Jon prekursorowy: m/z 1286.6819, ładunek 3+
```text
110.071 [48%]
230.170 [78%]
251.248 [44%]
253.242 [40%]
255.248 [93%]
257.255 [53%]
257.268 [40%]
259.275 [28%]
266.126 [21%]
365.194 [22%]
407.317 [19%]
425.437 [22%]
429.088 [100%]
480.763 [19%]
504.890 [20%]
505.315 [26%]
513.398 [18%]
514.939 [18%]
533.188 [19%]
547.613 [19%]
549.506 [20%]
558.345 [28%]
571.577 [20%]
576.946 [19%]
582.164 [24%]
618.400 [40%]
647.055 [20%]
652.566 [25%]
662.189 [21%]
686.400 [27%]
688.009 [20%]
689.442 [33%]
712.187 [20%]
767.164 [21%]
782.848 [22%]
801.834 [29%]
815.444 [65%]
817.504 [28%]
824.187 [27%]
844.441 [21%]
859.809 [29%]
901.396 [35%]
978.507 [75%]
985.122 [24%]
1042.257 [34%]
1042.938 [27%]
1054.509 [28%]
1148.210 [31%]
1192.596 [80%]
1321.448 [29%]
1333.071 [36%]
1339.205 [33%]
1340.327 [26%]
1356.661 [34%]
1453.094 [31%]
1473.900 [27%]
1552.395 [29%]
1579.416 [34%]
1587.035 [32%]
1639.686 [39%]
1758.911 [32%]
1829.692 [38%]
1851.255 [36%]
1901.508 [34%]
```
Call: (+229.16)-SQIQEYVDYNGGPGVQHIALNTSNIIQAIEK(+229.16)
Match probability: 90%
Molecular formula: C165[13C]8H275N43[15N]2O54
Backbone bonds with an ion: 9 of 30
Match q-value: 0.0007
Identified fragments: 505.315 y2+, 618.400 y3+, 689.442 y4+, 817.504 y5+, 558.345 b3+, 686.400 b4+, 815.444 b5+, 978.507 b6+, 1192.596 b8+, 365.194 VQH internal, 110.071 Imm-H, 230.170 cleaved tag

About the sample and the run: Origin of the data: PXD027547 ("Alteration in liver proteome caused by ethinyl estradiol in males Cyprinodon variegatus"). The sample under study is from Cyprinodon variegatus. Sample details: run type: fraction series; material: liver; sex: male; TMT mix: 5 ethinyl estradiol 100 ng/L pools and 5 solvent control (DMSO) pools; time: 7 days exposure. The proteins underwent trypsin digestion. The measurements were made on LTQ Orbitrap Elite.